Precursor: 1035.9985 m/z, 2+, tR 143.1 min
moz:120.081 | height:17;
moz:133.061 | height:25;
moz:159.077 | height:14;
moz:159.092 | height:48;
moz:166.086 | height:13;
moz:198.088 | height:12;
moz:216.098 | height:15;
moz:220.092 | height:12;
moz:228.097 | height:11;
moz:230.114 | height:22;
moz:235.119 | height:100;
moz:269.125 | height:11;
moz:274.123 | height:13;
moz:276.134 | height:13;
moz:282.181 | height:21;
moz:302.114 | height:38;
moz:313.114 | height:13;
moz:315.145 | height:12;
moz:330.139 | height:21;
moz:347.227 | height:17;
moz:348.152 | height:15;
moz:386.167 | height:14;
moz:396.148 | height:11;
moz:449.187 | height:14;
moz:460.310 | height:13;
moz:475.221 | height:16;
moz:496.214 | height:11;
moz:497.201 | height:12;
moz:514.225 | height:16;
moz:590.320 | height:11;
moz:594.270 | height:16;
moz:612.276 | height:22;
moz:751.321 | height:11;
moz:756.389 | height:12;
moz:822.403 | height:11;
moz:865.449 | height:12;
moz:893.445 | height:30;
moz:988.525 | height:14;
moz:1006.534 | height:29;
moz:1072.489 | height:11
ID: HPTEFPLAIWQTGSGTQSN
Probability: 99%
PTMs: none
Elemental formula: C92H135N25O30
Monoisotopic mass: 2069.9807 Da
Precursor mass error: +0.9 ppm
Explained intensity: 64%
Protein: Fumarate hydratase class II (fumC, B4EVY7)
Position in protein: 85-103
Taxon: Proteus mirabilis
Specificity: one end was not made by the enzyme
Order not shown by the fragments: H1-P2, T3-F5, P6-L7, W10-Q11, T12-T16
Explained peaks:
  133.06 y1
  220.09 y2
  348.15 y3
  751.32 y8
  235.12 b2
  612.28 b5
  822.40 b7
  893.45 b8
  1006.53 b9
  330.14 y3-H2O
  594.27 b5-H2O
  988.53 b9-H2O
  159.08 internal TG
  198.09 internal QS-H2O
  216.10 internal QS
  230.11 internal QT
  282.18 internal PLA
  315.15 internal WQ
  475.22 internal PTEF
  120.08 F immonium
  159.09 W immonium

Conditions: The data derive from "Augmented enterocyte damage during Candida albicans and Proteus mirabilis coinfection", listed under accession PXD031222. Species in the dataset: Candida albicans and Proteus mirabilis HI4320. Experimental condition: strain: HI4320; medium: KBM cell culture medium; treatment: none (unconditioned medium); time: 5 h. The enzyme used for digestion was trypsin. Instrument of acquisition: Q Exactive HF.